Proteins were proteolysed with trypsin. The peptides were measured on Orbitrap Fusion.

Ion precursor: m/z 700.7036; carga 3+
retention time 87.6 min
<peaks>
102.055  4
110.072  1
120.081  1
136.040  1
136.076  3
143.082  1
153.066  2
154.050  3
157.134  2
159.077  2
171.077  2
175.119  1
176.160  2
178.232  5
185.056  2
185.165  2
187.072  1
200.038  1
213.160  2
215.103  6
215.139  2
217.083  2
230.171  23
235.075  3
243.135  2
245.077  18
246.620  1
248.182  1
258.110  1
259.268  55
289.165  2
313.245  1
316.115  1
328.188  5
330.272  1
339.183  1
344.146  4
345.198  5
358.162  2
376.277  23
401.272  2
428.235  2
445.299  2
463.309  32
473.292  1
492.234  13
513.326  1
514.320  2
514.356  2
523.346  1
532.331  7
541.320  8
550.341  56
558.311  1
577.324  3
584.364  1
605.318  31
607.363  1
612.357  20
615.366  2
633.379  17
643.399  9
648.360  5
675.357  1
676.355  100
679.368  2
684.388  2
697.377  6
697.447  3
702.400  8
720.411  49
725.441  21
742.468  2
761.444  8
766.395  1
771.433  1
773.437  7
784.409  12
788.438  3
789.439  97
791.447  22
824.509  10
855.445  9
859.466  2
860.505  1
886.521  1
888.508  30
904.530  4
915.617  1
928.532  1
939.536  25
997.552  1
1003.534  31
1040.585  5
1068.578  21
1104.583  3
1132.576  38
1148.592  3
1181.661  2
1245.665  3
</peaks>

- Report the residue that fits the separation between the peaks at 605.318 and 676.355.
  The peaks are 71.037 apart, matching alanine (A) with residue mass 71.037.

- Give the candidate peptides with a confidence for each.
  [TMT6plex]-DM[Oxidation]LALVDELASM[Oxidation]SSK[TMT6plex] (prob. 99%)

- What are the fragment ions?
  676.36 = b(4); 789.44 = b(5); 550.34 = y(3); 720.41 = y(5)-CH4SO; 1132.58 = b(8); 463.31 = y(2); 1003.53 = b(7); 605.32 = b(3); 888.51 = b(6); 939.54 = b(7)-CH4SO; 376.28 = y(1); 230.17 = intact tag; 791.45 = y(6)-CH4SO; 725.44 = b(5)-CH4SO; 1068.58 = b(8)-CH4SO; 612.36 = b(4)-CH4SO; 245.08 = internal DE; 633.38 = y(4)-CH4SO; 492.23 = b(2); 784.41 = y(5); 824.51 = b(6)-CH4SO; 855.45 = y(6); 541.32 = b(3)-CH4SO; 761.44 = a(5); 532.33 = y(3)-H2O; 697.38 = y(4); 215.10 = internal VD; 328.19 = internal LVD; 345.20 = b(1); 648.36 = a(4); 102.06 = immonium E; 344.15 = internal VDE; 904.53 = y(7)-CH4SO; 1245.67 = b(9); 577.32 = a(3); 235.08 = internal SM[Oxidation]; 1104.58 = a(8); 217.08 = internal DE-CO; 428.24 = b(2)-CH4SO; 185.17 = internal LV-CO; 358.16 = internal DEL; 243.14 = internal EL; 445.30 = y(2)-H2O; 679.37 = y(4)-H2O; 1181.66 = b(9)-CH4SO; 215.14 = internal EL-CO; 213.16 = internal LV; 159.08 = internal AS; 766.40 = y(5)-H2O; 771.43 = b(5)-H2O

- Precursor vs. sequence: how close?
  By calculation the m/z is 700.7038, which means an error of -0.3 ppm.

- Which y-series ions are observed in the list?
  y1, y2, y3, y4, y5 and y6.